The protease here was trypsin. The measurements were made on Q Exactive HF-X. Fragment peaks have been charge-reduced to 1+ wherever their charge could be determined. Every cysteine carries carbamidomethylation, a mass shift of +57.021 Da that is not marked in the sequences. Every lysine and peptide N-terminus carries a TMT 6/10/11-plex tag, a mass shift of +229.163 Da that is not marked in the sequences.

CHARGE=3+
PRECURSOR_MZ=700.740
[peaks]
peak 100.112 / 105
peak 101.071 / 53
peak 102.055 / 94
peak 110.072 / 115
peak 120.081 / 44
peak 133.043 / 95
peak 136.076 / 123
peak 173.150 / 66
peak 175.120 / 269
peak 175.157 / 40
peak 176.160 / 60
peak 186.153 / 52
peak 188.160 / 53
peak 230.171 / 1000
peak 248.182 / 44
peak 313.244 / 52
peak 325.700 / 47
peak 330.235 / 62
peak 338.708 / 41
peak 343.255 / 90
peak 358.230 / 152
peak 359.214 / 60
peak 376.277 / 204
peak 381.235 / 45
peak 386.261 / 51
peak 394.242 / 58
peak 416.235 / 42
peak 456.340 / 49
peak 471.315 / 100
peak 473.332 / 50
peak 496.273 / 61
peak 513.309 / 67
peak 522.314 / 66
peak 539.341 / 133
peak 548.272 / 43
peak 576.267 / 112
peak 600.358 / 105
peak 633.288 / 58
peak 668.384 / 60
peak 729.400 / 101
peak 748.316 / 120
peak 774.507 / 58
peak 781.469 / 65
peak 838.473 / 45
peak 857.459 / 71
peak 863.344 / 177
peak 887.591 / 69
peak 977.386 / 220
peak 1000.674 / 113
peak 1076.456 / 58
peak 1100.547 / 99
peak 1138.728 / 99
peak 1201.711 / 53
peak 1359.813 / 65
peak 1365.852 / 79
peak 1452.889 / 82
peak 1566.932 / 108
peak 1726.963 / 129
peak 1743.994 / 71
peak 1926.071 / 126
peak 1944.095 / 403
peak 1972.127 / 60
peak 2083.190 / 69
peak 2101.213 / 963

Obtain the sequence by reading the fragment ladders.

Precursor m/z = 700.740, charge = 3+, neutral mass = 2099.198 Da.

y series read C-terminus first; origin at water plus a proton (19.018):
y1 175.120: +156.102 = R
y(n) 774.507: +599.387 = an unresolved gap
y(n) 887.591: +113.084 = L/I
y(n) 1000.674: +113.083 = L/I
MH+ - last y ion: 1099.53 = an unresolved gap

The b series goes from the N-terminus, and its starting value is a proton (1.007):
b1 358.230: +357.223 = Q with the terminal +229.16
b2 471.315: +113.085 = L/I
b3 600.358: +129.043 = E
b4 729.400: +129.042 = E
b5 857.459: +128.059 = Q
b7 1100.547: +243.088 = maybe D + Q, or E + N, or G + W; order not shown

The steps fix QLEEQ(243.088 Da)LL(599.387 Da)R, where a mass stands for residues that they leave open. L = Leu or Ile.

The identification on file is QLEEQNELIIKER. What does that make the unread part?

243.088 Da is NE, whose residues add up to 243.086.
599.387 Da is IK(tmt)E, whose residues add up to 599.385.
Calculated mass 2099.199 Da; observed 2099.198 Da.

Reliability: 0.99
Fragment ions:
immonium Q: 101.071
immonium E: 102.055
y1: 175.120
cleaved tag: 230.171
a1: 330.235
b1: 358.230
b2: 471.315
b3: 600.358
b4: 729.400
y4: 774.507
b5: 857.459
y5: 887.591
y6: 1000.674
b7: 1100.547